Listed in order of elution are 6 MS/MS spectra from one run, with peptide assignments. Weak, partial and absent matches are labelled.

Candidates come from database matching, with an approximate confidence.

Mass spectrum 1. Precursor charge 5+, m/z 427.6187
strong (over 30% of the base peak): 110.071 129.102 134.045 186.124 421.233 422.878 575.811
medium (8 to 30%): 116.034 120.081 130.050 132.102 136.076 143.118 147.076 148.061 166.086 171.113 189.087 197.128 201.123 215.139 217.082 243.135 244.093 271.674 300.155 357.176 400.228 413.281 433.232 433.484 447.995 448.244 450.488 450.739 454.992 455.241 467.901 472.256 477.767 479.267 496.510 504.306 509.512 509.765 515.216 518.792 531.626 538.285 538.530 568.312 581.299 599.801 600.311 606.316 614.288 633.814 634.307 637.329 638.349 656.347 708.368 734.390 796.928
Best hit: RDKAVESLRAISHEHSPSD
How sure: 0.60
Assigned peaks:
| m/z | ion |
|---|---|
| 110.071 | imm(H) |
| 116.034 | y1-H2O |
| 134.045 | y1 |
| 400.228 | b3 |
| 531.626 | b14^3 |
| 606.316 | b16^3 |
| 796.928 | b14^2 |

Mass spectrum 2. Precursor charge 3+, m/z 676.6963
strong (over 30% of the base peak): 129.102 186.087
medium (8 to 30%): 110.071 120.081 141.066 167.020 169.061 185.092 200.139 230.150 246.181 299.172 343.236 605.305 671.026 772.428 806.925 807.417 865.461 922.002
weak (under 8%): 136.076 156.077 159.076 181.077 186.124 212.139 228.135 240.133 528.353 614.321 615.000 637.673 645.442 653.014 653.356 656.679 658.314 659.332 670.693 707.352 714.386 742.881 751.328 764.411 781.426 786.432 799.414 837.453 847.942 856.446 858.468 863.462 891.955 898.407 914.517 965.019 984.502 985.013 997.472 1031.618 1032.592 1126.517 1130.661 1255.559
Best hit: ANLGEHEFVEEKTKVAKV
How sure: 0.99
Modified residues: none
Error: -0.8 ppm
Species: Homo sapiens
Assigned peaks:
| m/z | ion |
|---|---|
| 110.071 | imm(H) |
| 120.081 | imm(F) |
| 169.061 | b2-NH3 |
| 186.087 | b2 |
| 246.181 | y2 |
| 299.172 | b3 |
| 615.000 | y16^3 |
| 653.014 | y17^3 |
| 670.693 | precursor-H2O^3 |
| 671.026 | precursor-NH3^3 |
| 772.428 | y13^2 |
| 865.461 | y15^2 |
| 891.955 | b16^2 |
| 898.407 | b8 |
| 922.002 | y16^2 |
| 997.472 | b9 |
| 1031.618 | y9 |
| 1126.517 | b10 |
| 1255.559 | b11 |

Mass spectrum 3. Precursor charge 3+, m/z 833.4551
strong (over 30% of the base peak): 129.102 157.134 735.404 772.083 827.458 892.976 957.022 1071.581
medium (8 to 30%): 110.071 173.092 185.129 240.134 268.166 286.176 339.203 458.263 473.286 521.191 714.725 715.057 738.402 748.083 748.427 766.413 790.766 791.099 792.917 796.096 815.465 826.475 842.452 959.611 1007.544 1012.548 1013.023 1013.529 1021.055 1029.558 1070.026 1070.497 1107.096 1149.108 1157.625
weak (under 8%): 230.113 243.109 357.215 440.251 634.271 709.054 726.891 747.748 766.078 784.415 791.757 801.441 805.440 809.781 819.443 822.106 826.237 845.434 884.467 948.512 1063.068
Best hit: AITATQKTVDGPSGKLWRDGRGAL
How sure: 0.90
Modified residues: none
Error: +1.3 ppm
Species: Homo sapiens
Assigned peaks:
| m/z | ion |
|---|---|
| 157.134 | a2 |
| 173.092 | internal TA |
| 185.129 | b2 |
| 230.113 | internal TQ |
| 268.166 | b3-H2O |
| 286.176 | b3 |
| 339.203 | b4-H2O |
| 357.215 | b4 |
| 440.251 | b5-H2O |
| 458.263 | b5 |
| 473.286 | y5 |
| 726.891 | y14-NH3^2 |
| 735.404 | y14^2 |
| 738.402 | y21^3 |
| 772.083 | y22^3 |
| 792.917 | y15^2 |
| 809.781 | y23^3 |
| 815.465 | b8 |
| 827.458 | precursor-H2O^3 |
| 842.452 | y16^2 |
| 884.467 | y17-NH3^2 |
| 892.976 | y17^2 |
| 948.512 | y18-NH3^2 |
| 957.022 | y18^2 |
| 1021.055 | y19^2 |
| 1029.558 | b10 |
| 1063.068 | y20-NH3^2 |
| 1071.581 | y20^2 |
| 1107.096 | y21^2 |
| 1149.108 | y22-NH3^2 |
| 1157.625 | y22^2 |

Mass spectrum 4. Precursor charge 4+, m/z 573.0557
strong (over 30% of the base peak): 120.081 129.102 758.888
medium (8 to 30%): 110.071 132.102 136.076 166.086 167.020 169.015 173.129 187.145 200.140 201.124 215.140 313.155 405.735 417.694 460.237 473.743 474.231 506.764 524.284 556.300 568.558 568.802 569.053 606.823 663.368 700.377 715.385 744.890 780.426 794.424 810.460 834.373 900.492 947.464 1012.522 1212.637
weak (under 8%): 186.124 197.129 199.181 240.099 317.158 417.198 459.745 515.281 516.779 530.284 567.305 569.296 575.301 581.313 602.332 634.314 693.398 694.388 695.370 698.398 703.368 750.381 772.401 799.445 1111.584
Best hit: QQEHKAEIITVSDGRGVKFF
How sure: 0.90
Modified residues: none
Error: +1.0 ppm
Species: Homo sapiens
Assigned peaks:
| m/z | ion |
|---|---|
| 110.071 | imm(H) |
| 120.081 | imm(F) |
| 166.086 | y1 |
| 173.129 | internal TV-CO |
| 187.145 | internal IT-CO |
| 197.129 | internal IT-H2O |
| 200.140 | internal KA |
| 201.124 | internal TV |
| 215.140 | internal IT |
| 240.099 | b2-NH3 |
| 313.155 | y2 |
| 317.158 | b5-H2O^2 |
| 405.735 | y7^2 |
| 417.198 | b7-H2O^2 |
| 417.694 | b7-NH3^2 |
| 473.743 | b8-H2O^2 |
| 474.231 | b8-NH3^2 |
| 506.764 | y9^2 |
| 530.284 | b9-H2O^2 |
| 556.300 | y10^2 |
| 568.558 | precursor-H2O^4 |
| 568.802 | precursor-NH3^4 |
| 569.053 | precursor-NH3^4 M+1 |
| 606.823 | y11^2 |
| 663.368 | y12^2 |
| 810.460 | y7 |
| 834.373 | b7-NH3 |
| 947.464 | b8-NH3 |
| 1012.522 | y9 |
| 1111.584 | y10 |
| 1212.637 | y11 |

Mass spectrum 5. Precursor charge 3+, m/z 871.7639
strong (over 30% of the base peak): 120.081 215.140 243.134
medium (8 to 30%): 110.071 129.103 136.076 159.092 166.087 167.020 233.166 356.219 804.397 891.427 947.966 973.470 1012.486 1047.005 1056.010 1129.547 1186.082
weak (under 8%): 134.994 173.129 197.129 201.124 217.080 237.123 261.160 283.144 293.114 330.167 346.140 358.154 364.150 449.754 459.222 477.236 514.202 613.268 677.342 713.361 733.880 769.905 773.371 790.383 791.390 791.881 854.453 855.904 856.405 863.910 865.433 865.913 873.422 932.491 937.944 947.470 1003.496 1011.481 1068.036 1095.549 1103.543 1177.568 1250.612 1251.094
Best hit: LELFSELAEDKENYKKFYEAF
How sure: 0.99
Modified residues: none
Error: +0.5 ppm
Species: Homo sapiens
Assigned peaks:
| m/z | ion |
|---|---|
| 120.081 | imm(F) |
| 136.076 | imm(Y) |
| 166.087 | y1 |
| 215.140 | a2 |
| 233.166 | internal LF-CO |
| 237.123 | y2 |
| 243.134 | b2 |
| 261.160 | internal LF |
| 293.114 | internal YE |
| 330.167 | internal SEL |
| 346.140 | internal FSE-H2O |
| 356.219 | b3 |
| 364.150 | internal FSE |
| 477.236 | internal ELFS |
| 733.880 | y11^2 |
| 791.390 | y12^2 |
| 804.397 | y6 |
| 855.904 | y13^2 |
| 856.405 | y13^2 M+1 |
| 891.427 | y14^2 |
| 932.491 | y7 |
| 947.966 | y15^2 |
| 1003.496 | y16-H2O^2 |
| 1012.486 | y16^2 |
| 1047.005 | y17-H2O^2 |
| 1056.010 | y17^2 |
| 1095.549 | y8 |
| 1129.547 | y18^2 |
| 1177.568 | y19-NH3^2 |
| 1186.082 | y19^2 |
| 1250.612 | y20^2 |

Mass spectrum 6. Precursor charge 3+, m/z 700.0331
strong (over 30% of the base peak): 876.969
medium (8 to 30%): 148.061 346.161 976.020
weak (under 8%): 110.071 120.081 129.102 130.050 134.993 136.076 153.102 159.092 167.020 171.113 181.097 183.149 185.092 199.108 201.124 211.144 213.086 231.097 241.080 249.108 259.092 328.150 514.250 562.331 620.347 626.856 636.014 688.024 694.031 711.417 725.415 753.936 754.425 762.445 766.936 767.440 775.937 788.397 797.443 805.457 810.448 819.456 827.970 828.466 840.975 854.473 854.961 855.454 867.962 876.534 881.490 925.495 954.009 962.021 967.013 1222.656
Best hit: [-17.0265]-QLFEELRRLAPITSDPTE
How sure: 0.90
Modified residues: cyclisation to pyroglutamate on the N-terminus
Error: +1.5 ppm
Species: Homo sapiens
Assigned peaks:
| m/z | ion |
|---|---|
| 120.081 | imm(F) |
| 130.050 | y1-H2O |
| 148.061 | y1 |
| 171.113 | internal PT-CO |
| 181.097 | internal PT-H2O |
| 183.149 | internal PI-CO |
| 185.092 | internal DP-CO |
| 199.108 | internal PT |
| 211.144 | internal PI |
| 213.086 | internal DP |
| 231.097 | y2-H2O |
| 249.108 | y2 |
| 259.092 | internal EE |
| 328.150 | y3-H2O |
| 346.161 | y3 |
| 514.250 | internal PITSD |
| 620.347 | b10^2 |
| 694.031 | precursor-H2O^3 |
| 725.415 | b12^2 |
| 766.936 | b13-H2O^2 |
| 767.440 | b13-H2O^2 M+1 |
| 775.937 | b13^2 |
| 810.448 | b14-H2O^2 |
| 819.456 | b14^2 |
| 867.962 | b15-H2O^2 |
| 876.969 | b15^2 |
| 925.495 | b16^2 |
| 967.013 | b17-H2O^2 |
| 976.020 | b17^2 |
| 1222.656 | b10-NH3 |

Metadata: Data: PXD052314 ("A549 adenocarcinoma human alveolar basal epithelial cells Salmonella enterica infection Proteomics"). Species listed for the study: Escherichia coli and Homo sapiens. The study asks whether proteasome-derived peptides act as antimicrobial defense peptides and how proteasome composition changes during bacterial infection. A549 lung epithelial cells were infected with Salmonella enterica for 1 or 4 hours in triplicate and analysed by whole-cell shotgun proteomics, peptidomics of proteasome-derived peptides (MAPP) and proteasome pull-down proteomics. Recorded for this sample: strain: A549; material: cells. The analysis was done without digesting the sample with a protease. Measured on Orbitrap Exploris 480 (HCD).